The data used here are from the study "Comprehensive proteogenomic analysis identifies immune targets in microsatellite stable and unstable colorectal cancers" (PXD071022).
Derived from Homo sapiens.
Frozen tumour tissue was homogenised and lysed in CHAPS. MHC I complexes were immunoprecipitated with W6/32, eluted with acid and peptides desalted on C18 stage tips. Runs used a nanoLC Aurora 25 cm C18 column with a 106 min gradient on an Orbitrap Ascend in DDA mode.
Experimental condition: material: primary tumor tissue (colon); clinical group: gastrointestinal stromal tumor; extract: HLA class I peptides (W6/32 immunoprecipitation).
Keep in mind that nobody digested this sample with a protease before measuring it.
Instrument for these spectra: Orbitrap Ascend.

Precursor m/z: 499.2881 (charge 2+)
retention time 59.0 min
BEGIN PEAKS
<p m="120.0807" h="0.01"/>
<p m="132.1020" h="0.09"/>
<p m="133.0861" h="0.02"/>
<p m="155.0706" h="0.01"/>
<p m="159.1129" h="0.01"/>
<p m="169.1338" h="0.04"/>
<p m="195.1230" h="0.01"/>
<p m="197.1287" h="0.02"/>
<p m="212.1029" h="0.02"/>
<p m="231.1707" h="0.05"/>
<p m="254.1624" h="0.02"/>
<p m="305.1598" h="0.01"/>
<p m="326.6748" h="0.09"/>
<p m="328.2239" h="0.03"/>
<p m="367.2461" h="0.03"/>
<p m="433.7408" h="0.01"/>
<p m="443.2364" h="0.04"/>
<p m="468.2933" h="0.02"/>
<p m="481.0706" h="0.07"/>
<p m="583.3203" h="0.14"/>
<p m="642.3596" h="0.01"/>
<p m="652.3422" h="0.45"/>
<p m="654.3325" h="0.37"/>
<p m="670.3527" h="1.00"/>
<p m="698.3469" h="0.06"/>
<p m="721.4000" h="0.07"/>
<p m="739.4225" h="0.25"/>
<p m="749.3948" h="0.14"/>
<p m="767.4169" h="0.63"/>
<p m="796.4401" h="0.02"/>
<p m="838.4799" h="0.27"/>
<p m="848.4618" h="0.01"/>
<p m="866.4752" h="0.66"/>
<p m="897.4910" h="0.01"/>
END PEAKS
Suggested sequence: RPITDSPVL (0.99)
Mods: none; Chemical formula: C44H76N12O14; Precursor mass error: +1.3 ppm; Intensity explained: 66%; Protein: Methionine adenosyltransferase 2 subunit beta (MAT2B, Q9NZL9); Neutral mass: 996.562 Da; Order taken from the database: R1-P2
Peak identities: b6+ at 670.35; b8+ at 866.48; b6-H2O+ at 652.34; a8+ at 838.48; b7-H2O+ at 749.39; b5+ at 583.32; b6-H2O++ at 326.67; y1+ at 132.10; y2+ at 231.17; internal PV-CO at 169.13; y3+ at 328.22; b3+ at 367.25; internal PV at 197.13; b2+ at 254.16; b4+ at 468.29; a6+ at 642.36; b8++ at 433.74; b8-H2O+ at 848.46